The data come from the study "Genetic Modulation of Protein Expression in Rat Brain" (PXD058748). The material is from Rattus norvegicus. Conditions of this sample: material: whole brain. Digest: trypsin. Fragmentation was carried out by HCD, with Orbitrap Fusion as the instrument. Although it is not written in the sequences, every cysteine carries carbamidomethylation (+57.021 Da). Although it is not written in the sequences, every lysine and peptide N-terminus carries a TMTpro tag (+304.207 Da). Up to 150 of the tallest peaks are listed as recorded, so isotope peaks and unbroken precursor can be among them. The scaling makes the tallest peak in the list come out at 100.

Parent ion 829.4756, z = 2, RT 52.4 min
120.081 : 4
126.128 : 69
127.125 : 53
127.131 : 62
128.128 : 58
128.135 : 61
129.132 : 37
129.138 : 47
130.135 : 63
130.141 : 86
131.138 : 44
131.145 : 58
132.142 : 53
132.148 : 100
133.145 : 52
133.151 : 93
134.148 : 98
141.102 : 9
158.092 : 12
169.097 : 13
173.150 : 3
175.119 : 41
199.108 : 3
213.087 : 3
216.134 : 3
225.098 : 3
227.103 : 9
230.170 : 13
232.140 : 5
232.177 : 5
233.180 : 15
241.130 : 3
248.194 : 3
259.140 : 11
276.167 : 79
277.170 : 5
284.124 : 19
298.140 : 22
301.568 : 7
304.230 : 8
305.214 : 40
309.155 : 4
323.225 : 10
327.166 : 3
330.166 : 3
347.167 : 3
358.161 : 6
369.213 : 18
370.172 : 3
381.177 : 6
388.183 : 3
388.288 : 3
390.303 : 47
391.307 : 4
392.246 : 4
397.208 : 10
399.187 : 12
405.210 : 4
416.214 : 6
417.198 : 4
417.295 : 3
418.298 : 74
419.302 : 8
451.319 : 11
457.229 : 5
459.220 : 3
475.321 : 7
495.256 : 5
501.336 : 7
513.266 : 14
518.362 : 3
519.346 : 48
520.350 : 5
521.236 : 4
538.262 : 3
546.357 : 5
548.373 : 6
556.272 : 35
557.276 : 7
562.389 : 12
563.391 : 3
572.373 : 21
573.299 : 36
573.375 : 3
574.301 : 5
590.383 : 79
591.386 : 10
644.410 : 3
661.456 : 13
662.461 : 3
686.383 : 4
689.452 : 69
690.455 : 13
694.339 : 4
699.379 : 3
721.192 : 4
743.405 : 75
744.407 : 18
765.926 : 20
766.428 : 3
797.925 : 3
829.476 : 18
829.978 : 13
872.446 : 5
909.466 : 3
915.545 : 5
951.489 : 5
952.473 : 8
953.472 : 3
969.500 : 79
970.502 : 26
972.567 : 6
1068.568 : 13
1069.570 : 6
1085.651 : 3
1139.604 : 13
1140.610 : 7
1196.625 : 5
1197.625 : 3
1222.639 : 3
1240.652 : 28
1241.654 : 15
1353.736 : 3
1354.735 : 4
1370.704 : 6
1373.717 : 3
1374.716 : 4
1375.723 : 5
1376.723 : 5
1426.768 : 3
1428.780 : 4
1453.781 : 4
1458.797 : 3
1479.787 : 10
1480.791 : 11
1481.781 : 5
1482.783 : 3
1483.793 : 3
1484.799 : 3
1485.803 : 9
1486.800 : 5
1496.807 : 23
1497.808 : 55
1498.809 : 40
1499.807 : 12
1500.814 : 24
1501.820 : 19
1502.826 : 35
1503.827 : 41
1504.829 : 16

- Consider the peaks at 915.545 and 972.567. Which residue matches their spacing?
  Observed difference: 57.022. Matching residue: glycine (G). Residue mass: 57.021.

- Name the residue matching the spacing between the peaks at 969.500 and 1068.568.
  The gap comes to 99.068. The residue that fits is valine (V), residue mass 99.068.

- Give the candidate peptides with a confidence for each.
  LTAVPEGIPAETR
Confidence: 0.99

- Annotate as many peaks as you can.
  132.15	reporter ion
134.15	reporter ion
133.15	reporter ion
130.14	reporter ion
276.17	y2
590.38	b3
969.50	y9
743.41	y7
418.30	b1
689.45	b4
126.13	reporter ion
130.14	reporter ion
127.13	reporter ion
128.14	reporter ion
128.13	reporter ion
131.15	reporter ion
132.14	reporter ion
127.13	reporter ion
133.15	reporter ion
519.35	b2
129.14	reporter ion
390.30	a1
131.14	reporter ion
175.12	y1
305.21	cleaved tag
129.13	reporter ion
573.30	y5
556.27	y5-NH3
1240.65	y12
970.50	y9 isotope
298.14	internal PAE
572.37	b3-H2O
284.12	internal PEG
829.48	prec++
744.41	y7 isotope
369.21	internal TAVP
1241.65	y12 isotope
829.98	prec++ isotope
1139.60	y11
169.10	internal PA
1068.57	y10
661.46	a4
690.46	b4 isotope
399.19	internal PAET
158.09	y1-NH3
562.39	a3
259.14	y2-NH3
591.39	b3 isotope
397.21	internal AVPE
141.10	internal PA-CO
227.10	internal PE
419.30	b1 isotope
952.47	y9-NH3
1140.61	y11 isotope
501.34	b2-H2O
557.28	y5-NH3 isotope
1069.57	y10 isotope
972.57	b7
277.17	y2 isotope
574.30	y5 isotope
872.45	y8
915.55	b6
520.35	b2 isotope
951.49	y9-H2O
405.21	y3
391.31	a1 isotope
686.38	y6
388.18	y3-NH3
1222.64	y12-H2O
662.46	a4 isotope
1085.65	b8
573.38	b3-H2O isotope
459.22	y4-NH3
563.39	a3 isotope
953.47	y9-NH3 isotope
199.11	internal PE-CO

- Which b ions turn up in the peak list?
  b1, b2, b3, b4, b6, b7 and b8.